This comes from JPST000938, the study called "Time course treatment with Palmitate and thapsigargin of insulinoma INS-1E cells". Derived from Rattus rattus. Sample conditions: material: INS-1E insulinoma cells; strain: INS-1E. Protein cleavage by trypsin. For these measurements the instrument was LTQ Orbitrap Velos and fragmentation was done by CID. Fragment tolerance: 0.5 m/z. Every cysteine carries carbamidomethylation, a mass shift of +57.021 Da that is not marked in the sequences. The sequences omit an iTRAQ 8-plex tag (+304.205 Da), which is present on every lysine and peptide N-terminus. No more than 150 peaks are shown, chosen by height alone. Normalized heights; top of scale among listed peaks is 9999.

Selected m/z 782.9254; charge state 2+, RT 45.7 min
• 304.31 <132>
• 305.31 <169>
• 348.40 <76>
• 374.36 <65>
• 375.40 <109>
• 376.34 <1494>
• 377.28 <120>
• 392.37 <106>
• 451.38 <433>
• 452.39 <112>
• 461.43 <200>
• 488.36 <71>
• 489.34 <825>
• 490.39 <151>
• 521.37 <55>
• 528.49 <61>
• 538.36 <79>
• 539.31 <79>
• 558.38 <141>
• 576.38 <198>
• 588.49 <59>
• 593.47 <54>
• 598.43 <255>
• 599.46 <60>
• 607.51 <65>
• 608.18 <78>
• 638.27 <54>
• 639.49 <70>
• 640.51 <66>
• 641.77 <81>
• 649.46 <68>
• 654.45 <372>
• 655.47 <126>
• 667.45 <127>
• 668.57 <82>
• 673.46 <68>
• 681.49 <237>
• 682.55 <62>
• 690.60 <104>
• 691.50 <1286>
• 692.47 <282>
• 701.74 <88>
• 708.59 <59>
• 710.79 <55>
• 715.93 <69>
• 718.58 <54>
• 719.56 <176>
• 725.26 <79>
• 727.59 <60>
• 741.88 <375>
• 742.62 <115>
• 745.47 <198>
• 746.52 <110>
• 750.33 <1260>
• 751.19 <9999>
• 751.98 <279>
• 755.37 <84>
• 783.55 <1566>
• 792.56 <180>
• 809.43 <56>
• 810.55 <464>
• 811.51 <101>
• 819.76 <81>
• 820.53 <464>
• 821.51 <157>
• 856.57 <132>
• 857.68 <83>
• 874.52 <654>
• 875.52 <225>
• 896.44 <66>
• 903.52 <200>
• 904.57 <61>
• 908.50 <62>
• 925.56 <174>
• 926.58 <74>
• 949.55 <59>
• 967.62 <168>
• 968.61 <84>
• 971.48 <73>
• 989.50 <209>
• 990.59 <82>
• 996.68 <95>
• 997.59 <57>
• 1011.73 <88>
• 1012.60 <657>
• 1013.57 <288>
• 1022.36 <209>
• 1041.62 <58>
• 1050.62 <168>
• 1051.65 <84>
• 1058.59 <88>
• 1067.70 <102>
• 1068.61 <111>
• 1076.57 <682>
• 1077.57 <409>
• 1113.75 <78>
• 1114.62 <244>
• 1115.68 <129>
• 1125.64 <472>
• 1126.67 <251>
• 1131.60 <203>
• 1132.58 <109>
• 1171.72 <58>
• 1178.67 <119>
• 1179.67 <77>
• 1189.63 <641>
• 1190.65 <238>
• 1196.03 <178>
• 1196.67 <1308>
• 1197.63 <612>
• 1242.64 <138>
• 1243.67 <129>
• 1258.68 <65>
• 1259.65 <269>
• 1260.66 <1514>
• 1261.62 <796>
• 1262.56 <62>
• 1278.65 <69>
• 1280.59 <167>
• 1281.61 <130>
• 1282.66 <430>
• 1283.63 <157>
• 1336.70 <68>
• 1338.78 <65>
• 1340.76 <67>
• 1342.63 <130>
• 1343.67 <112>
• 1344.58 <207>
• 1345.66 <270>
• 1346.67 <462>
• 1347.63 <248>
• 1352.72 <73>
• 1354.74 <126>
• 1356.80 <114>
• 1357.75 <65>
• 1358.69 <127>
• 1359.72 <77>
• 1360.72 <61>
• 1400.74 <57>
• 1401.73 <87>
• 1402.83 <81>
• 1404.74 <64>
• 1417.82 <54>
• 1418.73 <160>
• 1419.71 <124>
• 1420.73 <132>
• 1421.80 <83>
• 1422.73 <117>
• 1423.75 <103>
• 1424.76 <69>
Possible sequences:
1. AISDEM(+15.99)FK (0.99)
Mods: oxidation on M6
Formula: C55[13C]14H113N15[15N]2O21S
Monoisotopic mass: 1563.8428 Da
Error: -4.2 ppm
Protein: Dystonin (Dst, A0A8I5ZQD4)
Precursor neutral mass: 1563.836 Da
Order taken from the database: none
Fragment assignments: b1 = 376.34 | b1 13C = 377.28 | y1 = 451.38 | y1 13C = 452.39 | b2 = 489.34 | b2 13C = 490.39 | y2 = 598.43 | y2 13C = 599.46 | b4 = 691.50 | b4 13C = 692.47 | b5 = 820.53 | b5 13C = 821.51 | y4 = 874.52 | y4 13C = 875.52 | y5 = 989.50 | y5 13C = 990.59 | y6 = 1076.57 | y6 13C = 1077.57 | b7 = 1114.62 | b7 13C = 1115.68 | y7 = 1189.63 | y7 13C = 1190.65